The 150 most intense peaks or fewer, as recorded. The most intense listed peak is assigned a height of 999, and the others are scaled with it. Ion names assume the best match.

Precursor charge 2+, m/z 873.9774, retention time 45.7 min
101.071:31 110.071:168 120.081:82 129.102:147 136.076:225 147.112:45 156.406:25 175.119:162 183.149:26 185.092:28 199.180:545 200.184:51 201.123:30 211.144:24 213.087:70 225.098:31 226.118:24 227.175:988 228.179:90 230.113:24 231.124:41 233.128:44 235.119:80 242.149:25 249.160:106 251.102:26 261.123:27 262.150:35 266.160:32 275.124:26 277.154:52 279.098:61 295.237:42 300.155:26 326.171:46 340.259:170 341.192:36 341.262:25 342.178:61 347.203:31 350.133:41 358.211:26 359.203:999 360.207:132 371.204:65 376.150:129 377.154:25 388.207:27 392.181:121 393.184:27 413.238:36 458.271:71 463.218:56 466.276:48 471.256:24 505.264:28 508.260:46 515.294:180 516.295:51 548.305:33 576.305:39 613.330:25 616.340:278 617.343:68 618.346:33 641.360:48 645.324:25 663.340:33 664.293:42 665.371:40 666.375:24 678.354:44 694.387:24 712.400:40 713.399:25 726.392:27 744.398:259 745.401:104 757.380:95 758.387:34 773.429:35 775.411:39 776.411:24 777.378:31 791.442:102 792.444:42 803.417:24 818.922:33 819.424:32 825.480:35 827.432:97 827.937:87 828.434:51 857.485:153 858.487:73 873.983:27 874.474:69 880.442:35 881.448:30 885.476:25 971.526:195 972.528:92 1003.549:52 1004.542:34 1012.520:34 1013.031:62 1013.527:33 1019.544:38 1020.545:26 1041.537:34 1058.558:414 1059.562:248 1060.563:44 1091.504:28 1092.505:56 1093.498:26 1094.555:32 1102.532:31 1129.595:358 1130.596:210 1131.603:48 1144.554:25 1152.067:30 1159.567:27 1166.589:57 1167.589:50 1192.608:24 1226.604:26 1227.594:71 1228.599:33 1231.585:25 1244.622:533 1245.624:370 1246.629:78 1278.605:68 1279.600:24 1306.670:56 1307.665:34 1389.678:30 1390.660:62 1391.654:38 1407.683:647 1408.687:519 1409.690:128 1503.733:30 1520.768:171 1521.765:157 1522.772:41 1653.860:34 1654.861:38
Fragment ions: 175.119 y1 +R, 359.203 y3 +P[Oxidation]A, 857.485 y8, 971.526 y9 +N, 1058.558 y10 +S, 1129.595 y11 +A, 1244.622 y12 +D, 1407.683 y13 +Y, 1520.768 y14 +I, 227.175 b2 +LL, 340.259 b3 +I, 341.192 y3-H2O, 342.178 y3-NH3, 613.330 y6-NH3, 1041.537 y10-NH3, 1226.604 y12-H2O, 1227.594 y12-NH3, 1389.678 y13-H2O, 1390.660 y13-NH3, 1503.733 y14-NH3, 199.180 a2, 185.092 internal P[Oxidation]A, 230.113 internal ATG, 249.160 internal IY-CO, 277.154 internal IY, 350.133 internal YDA, 505.264 internal LIYD, 136.076 immonium Y, 200.184 a2 iso1, 228.179 b2 iso1, 341.262 b3 iso1, 360.207 y3 iso1, 858.487 y8 iso1, 972.528 y9 iso1, 1059.562 y10 iso1, 1060.563 y10 iso2, 1130.596 y11 iso1, 1131.603 y11 iso2, 1228.599 y12-NH3 iso1, 1245.624 y12 iso1, 1246.629 y12 iso2, 1391.654 y13-NH3 iso1, 1408.687 y13 iso1, 1409.690 y13 iso2, 1521.765 y14 iso1, 1522.772 y14 iso2
Best candidate: LLIYDASNRATGIP[Oxidation]AR - favoured, 70%
Neutral mass: 1745.940 Da

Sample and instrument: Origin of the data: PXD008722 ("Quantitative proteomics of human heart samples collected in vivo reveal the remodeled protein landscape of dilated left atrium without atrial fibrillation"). The origin of the sample is Homo sapiens. Protein cleavage by trypsin. The instrument was Q Exactive, and the fragmentation method was HCD.